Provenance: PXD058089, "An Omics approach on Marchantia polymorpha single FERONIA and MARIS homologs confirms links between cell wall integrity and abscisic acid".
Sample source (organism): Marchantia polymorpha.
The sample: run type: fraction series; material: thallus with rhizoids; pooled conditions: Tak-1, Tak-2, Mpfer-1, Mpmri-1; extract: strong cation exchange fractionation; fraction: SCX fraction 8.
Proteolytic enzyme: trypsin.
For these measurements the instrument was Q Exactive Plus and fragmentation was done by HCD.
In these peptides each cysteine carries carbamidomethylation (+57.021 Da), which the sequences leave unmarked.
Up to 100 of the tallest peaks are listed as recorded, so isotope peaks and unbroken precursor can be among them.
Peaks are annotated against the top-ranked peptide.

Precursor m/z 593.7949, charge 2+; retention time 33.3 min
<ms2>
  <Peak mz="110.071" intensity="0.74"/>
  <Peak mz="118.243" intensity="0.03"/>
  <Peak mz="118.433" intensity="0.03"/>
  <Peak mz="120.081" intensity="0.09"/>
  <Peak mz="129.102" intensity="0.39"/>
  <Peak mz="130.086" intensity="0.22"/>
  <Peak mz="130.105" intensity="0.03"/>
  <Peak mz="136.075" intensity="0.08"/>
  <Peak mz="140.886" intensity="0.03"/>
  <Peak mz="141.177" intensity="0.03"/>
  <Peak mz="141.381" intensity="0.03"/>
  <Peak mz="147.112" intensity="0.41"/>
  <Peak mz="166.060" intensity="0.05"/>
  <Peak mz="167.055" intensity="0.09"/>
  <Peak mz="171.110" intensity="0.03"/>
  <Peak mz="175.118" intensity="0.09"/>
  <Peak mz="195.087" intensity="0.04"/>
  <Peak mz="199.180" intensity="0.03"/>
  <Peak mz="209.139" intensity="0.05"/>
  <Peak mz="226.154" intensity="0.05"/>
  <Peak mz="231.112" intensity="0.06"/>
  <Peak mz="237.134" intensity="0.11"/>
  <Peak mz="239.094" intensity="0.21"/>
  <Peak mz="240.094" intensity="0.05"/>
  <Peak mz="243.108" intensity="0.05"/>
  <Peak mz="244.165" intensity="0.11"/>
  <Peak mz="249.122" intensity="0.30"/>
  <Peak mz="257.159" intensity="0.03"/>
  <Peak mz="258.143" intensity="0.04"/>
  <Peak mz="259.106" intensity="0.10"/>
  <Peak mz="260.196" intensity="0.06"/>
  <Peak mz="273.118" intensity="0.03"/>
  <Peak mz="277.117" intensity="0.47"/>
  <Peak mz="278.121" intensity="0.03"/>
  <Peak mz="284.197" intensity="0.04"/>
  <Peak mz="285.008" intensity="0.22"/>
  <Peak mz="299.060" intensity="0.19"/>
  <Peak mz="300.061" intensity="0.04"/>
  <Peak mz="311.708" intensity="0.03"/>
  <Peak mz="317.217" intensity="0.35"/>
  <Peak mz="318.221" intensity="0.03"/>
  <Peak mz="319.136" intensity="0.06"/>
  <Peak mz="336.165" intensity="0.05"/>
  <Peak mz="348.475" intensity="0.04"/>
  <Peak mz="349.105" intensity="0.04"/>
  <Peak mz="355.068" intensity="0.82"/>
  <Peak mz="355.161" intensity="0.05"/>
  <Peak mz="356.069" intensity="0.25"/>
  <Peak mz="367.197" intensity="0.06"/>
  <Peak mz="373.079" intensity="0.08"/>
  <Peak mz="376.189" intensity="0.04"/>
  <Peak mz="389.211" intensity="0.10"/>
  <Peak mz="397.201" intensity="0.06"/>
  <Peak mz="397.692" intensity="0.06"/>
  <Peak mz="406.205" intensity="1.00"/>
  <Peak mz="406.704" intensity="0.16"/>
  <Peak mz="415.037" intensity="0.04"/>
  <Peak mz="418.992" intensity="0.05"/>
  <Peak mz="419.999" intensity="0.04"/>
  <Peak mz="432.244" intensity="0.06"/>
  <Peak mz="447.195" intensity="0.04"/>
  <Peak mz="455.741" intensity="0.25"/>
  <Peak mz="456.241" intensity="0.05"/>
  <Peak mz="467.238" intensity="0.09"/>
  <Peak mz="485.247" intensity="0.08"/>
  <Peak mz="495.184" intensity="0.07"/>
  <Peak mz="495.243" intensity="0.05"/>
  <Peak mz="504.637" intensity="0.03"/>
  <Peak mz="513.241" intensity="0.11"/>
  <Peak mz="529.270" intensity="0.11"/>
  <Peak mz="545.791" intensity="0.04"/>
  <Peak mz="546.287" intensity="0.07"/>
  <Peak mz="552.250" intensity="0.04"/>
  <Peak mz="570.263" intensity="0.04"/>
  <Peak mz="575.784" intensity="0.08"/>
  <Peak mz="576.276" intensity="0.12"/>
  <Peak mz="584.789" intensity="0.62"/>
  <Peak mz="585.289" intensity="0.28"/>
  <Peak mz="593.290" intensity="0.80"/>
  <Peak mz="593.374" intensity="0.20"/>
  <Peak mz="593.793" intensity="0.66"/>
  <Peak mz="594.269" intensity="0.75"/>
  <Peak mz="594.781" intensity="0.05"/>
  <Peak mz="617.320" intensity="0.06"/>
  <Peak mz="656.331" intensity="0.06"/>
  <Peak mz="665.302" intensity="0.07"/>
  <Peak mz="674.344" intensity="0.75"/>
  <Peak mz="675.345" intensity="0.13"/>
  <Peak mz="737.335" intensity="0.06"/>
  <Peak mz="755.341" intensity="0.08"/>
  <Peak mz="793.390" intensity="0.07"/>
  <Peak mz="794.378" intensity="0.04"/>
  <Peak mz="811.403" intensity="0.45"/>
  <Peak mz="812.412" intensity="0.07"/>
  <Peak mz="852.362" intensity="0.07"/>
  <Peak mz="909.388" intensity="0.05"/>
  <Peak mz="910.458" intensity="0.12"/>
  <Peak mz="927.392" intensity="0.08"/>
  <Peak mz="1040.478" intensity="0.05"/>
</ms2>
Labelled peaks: y1+ +K = 147.112 | y2+ +L = 260.196 | y3+ +G = 317.217 | y4+ +N[+0.9840] = 432.244 | y5+ +N = 546.287 | y6+ +A = 617.320 | y7+ +G = 674.344 | y8+ +H = 811.403 | y8++ = 406.205 | y9++ +V = 455.741 | y10++ +F = 529.270 | b2+ +EF = 277.117 | b3+ +V = 376.189 | b4+ +H = 513.241 | b5+ +G = 570.263 | b7+ +AN = 755.341 | b9+ +N[+0.9840]G = 927.392 | b10+ +L = 1040.478 | y1-H2O+ = 129.102 | y1-NH3+ = 130.086 | y8-NH3+ = 794.378 | y8-NH3++ = 397.692 | b2-H2O+ = 259.106 | b5-H2O+ = 552.250 | b7-H2O+ = 737.335 | b8-H2O+ = 852.362 | b9-H2O+ = 909.388 | a2+ = 249.122 | a4+ = 485.247 | prec-H2O++ = 584.789 | prec++ = 593.793 | int(HG) = 195.087 | int(VH-CO) = 209.139 | int(VH) = 237.134 | int(GAN) = 243.108 | H immonium = 110.071 | F immonium = 120.081 | y1-H2O+ iso1 = 130.105 | b2+ iso1 = 278.121 | y3+ iso1 = 318.221 | y8++ iso1 = 406.704 | y9++ iso1 = 456.241 | prec-H2O++ iso1 = 585.289 | y7+ iso1 = 675.345 | y8+ iso1 = 812.412
Best hit: EFVHGANN[+0.9840]GLK 99%
Formula: C52H79N15O17; Calculated mass: 1185.5778 Da; Intensity explained: 60%; Bond coverage: 10 of 10; Protein's organism: Marchantia polymorpha; Residues whose order the peaks leave open: none